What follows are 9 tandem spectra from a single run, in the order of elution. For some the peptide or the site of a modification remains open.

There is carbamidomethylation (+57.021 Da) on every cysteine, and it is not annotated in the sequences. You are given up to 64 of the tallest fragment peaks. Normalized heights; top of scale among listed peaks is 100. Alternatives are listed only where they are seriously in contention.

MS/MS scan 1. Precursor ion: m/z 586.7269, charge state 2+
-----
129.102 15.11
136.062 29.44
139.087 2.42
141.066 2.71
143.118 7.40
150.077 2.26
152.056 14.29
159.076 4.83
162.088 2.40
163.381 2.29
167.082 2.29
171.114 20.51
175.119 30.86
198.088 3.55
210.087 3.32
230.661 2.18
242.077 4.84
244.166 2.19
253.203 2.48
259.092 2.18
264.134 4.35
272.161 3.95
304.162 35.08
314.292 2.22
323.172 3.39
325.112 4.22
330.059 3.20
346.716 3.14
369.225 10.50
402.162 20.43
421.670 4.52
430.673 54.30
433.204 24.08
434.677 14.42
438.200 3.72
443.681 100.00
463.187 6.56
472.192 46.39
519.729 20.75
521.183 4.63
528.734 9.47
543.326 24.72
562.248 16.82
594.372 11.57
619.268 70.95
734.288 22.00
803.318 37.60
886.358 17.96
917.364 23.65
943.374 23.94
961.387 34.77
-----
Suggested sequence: LGTS[Phospho]DGEEER
Confidence: 99%
Peaks accounted for: y1 (175.119), y2 (304.162), y3 (433.204), y4 (562.248), y5 (619.268), y6 (734.288), b2 (171.114), b3 (272.161), y7-H3PO4 (803.318), y7-H3PO4²⁺ (402.162), y9-H3PO4 (961.387), y9-H2O²⁺ (521.183), a2 (143.118), a3 (244.166), int(GT-H2O) (141.066), int(GT) (159.076), int(EE) (259.092)

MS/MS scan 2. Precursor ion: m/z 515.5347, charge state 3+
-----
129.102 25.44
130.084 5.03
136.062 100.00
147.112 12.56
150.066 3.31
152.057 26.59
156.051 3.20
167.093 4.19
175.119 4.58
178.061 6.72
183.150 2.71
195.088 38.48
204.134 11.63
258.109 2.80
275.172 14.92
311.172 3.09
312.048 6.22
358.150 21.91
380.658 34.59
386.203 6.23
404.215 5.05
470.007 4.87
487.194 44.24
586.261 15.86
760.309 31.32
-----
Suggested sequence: GHYEVTGS[Phospho]DDEAGK
Confidence: 98%
Peaks accounted for: y1 (147.112), y2 (204.134), y3 (275.172), y4 (404.215), b2 (195.088), b3 (358.150), b4 (487.194), b5 (586.261), y1-H2O (129.102), y4-H2O (386.203), y8-H3PO4 (760.309), y8-H3PO4²⁺ (380.658), a2 (167.093), int(EAG) (258.109)

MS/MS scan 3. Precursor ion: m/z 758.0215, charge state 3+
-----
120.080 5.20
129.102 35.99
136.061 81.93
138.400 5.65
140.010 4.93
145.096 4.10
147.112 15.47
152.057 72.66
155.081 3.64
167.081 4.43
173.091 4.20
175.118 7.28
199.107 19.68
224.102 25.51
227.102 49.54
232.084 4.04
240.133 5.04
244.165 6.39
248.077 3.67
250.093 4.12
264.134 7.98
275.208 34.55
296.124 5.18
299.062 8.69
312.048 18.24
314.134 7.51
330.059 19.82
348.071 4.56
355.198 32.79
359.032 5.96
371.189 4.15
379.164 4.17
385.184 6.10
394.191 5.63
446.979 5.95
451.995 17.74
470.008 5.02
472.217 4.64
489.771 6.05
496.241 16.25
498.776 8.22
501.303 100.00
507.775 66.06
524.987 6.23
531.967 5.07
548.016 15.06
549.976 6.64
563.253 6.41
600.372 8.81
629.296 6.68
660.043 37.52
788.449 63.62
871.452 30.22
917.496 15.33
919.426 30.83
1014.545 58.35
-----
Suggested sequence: ATS[Phospho]PPHLDGTSNPESTVPEKK
Confidence: 70%
Other contenders: ATSPPHLDGTS[Phospho]NPESTVPEKK (prob. 10%); none of these (prob. 20%)
The doubt is over which residue is modified.
Peaks accounted for under the best match: y1 (147.112), y2 (275.208), y4 (501.303), y5 (600.372), y7 (788.449), y8 (917.496), y9 (1014.545), y9²⁺ (507.775), b2 (173.091), y1-H2O (129.102), y9-H2O²⁺ (498.776), b2-H2O (155.081), b13-H3PO4²⁺ (629.296), a2 (145.096), int(PES-H2O) (296.124), int(PES) (314.134), int(PEK) (355.198)

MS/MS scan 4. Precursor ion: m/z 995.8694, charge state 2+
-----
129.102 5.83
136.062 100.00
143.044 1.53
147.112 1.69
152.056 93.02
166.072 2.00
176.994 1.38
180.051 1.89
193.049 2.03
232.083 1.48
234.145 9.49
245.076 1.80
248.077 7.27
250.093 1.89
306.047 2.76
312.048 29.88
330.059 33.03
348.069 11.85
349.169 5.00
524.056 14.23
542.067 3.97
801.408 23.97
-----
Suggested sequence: ADT[Phospho]PS[Phospho]GDEQEPNGALDSK
Confidence: 60%
Other contenders: none of these (prob. 40%)
Peaks accounted for: y1 (147.112), y2 (234.145), y3 (349.169), y8 (801.408), y1-H2O (129.102)

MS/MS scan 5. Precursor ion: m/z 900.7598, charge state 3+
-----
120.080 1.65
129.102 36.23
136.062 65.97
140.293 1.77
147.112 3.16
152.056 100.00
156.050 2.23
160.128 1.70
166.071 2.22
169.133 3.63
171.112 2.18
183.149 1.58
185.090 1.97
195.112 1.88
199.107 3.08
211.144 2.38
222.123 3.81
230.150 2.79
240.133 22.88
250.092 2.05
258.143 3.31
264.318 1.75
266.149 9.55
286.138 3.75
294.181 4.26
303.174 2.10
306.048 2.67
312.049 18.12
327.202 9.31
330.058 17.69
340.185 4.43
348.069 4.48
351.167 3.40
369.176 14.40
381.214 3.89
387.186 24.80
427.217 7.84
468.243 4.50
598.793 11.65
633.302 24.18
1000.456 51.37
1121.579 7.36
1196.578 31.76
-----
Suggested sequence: EKEPTKPLESPTS[Phospho]PVSNETTSSFK
Confidence: 65%
Other contenders: EKEPTKPLES[Phospho]PTSPVSNETTSSFK (prob. 25%); none of these (prob. 10%)
The doubt is over which residue is modified.
Peaks accounted for under the best match: y1 (147.112), y2 (294.181), y3 (381.214), y4 (468.243), y9 (1000.456), y11 (1196.578), y11²⁺ (598.793), b2 (258.143), b3 (387.186), y1-H2O (129.102), y12-H3PO4²⁺ (633.302), b2-H2O (240.133), b3-H2O (369.176), b3-H2O²⁺ (185.090), b10-H2O (1121.579), a2 (230.150), int(PT-CO) (171.112), int(PL-CO) (183.149), int(PT) (199.107), int(PL) (211.144), int(SPT) (286.138), int(PTK) (327.202), int(PLE) (340.185), int(PLES) (427.217), imm(F) (120.080)

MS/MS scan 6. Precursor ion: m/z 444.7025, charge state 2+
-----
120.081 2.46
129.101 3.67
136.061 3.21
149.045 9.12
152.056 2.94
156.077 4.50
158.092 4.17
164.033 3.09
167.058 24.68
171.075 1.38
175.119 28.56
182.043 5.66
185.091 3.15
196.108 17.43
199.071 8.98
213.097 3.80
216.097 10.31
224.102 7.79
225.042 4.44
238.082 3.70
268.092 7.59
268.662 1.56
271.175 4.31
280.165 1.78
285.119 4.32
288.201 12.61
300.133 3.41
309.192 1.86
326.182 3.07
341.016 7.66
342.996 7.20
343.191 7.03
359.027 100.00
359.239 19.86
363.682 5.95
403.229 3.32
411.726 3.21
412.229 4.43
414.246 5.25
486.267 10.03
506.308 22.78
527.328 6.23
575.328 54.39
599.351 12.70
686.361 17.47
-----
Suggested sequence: SQS[Phospho]FALR
Confidence: 99%
Peaks accounted for: y1 (175.119), y2 (288.201), y3 (359.239), y4 (506.308), b2 (216.097), y1-NH3 (158.092), y2-NH3 (271.175), y5-H3PO4 (575.328), b2-NH3 (199.071), b3-H3PO4 (285.119), imm(F) (120.081)

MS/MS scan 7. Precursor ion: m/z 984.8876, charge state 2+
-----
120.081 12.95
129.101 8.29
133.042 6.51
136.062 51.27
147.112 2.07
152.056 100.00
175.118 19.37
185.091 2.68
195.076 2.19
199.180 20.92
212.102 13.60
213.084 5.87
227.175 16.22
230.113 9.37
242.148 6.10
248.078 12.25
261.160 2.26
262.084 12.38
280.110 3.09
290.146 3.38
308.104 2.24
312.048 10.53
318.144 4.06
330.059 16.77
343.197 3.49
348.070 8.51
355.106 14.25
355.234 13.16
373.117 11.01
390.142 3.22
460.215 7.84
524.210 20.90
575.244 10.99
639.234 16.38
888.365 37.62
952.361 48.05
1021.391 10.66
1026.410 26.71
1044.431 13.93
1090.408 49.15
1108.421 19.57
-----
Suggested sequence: LLQTCFSS[Phospho]PTDDSM[Oxidation]DR
Confidence: 90%
Other contenders: LLQTCFS[Phospho]SPTDDSM[Oxidation]DR (prob. 5%)
The doubt is over which residue is modified.
Peaks accounted for under the best match: y1 (175.118), y2 (290.146), y4 (524.210), y5 (639.234), y8 (952.361), b2 (227.175), b3 (355.234), y4-CH4SO (460.215), y8-CH4SO (888.365), y9-H3PO4 (1021.391), y10-H3PO4 (1108.421), a2 (199.180), int(LQT) (343.197), int(QTC) (390.142), imm(F) (120.081), imm(C(cam)) (133.042)

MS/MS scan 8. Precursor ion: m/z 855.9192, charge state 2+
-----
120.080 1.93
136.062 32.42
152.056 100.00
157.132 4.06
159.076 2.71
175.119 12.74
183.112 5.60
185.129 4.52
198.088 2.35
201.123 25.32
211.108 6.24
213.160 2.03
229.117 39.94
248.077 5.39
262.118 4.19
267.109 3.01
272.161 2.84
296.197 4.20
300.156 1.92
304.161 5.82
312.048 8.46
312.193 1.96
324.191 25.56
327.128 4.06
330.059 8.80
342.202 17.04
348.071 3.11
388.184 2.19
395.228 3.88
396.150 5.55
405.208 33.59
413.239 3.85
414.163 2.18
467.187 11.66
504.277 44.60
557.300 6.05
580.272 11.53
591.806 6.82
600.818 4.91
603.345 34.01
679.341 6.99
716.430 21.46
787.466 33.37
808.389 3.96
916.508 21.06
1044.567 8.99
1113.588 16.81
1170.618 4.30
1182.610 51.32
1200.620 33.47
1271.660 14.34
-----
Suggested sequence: EVLASS[Phospho]QEALVVTER
Confidence: 95%
Peaks accounted for: y1 (175.119), y2 (304.161), y3 (405.208), y4 (504.277), y5 (603.345), y6 (716.430), y7 (787.466), y8 (916.508), y9 (1044.567), b2 (229.117), b3 (342.202), b4 (413.239), y3-NH3 (388.184), y10-H3PO4 (1113.588), y10-H3PO4²⁺ (557.300), y11-H3PO4 (1200.620), y11-H3PO4²⁺ (600.818), y12-H3PO4 (1271.660), b2-H2O (211.108), b3-H2O (324.191), b4-H2O (395.228), a2 (201.123), int(LA-CO) (157.132), int(AS) (159.076), int(LA) (185.129), int(VL) (213.160), int(LAS) (272.161)

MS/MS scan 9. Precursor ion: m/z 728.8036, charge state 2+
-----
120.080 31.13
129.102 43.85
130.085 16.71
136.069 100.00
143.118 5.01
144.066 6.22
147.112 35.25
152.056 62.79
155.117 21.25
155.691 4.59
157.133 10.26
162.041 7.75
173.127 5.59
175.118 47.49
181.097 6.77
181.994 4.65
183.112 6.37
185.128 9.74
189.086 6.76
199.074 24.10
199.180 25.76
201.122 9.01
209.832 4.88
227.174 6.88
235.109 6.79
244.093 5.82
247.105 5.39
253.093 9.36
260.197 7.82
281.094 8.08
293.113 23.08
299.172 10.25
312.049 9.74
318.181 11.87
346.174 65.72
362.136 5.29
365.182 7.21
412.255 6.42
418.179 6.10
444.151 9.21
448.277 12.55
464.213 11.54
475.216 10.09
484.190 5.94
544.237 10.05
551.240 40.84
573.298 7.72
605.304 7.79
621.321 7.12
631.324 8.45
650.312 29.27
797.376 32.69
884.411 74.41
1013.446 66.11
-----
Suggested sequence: S[Phospho]LYESFVSSSDR
Confidence: 99%
Peaks accounted for: y1 (175.118), y4 (464.213), y5 (551.240), y6 (650.312), y7 (797.376), y8 (884.411), y9 (1013.446), b2 (281.094), b3 (444.151), b2-H3PO4 (183.112), b3-H3PO4 (346.174), b4-H3PO4 (475.216), a2 (253.093), int(SF) (235.109), int(YE) (293.113), imm(F) (120.080)

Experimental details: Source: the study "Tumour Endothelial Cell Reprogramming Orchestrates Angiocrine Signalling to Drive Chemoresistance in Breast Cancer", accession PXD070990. Sampled organism(s): Mus musculus. The study asks how doxorubicin-induced reprogramming of tumour endothelial cells alters angiocrine signalling and promotes chemoresistance in the MMTV-PyMT mouse breast cancer model. For phosphoproteomics, MMTV-PyMT tumour-derived cancer cells were primed with conditioned media from tumour endothelial cells treated with vehicle or doxorubicin, then treated with vehicle (PBS) or doxorubicin for 45 minutes or 2 days. Digestion enzyme: trypsin. Which instrument? Q Exactive.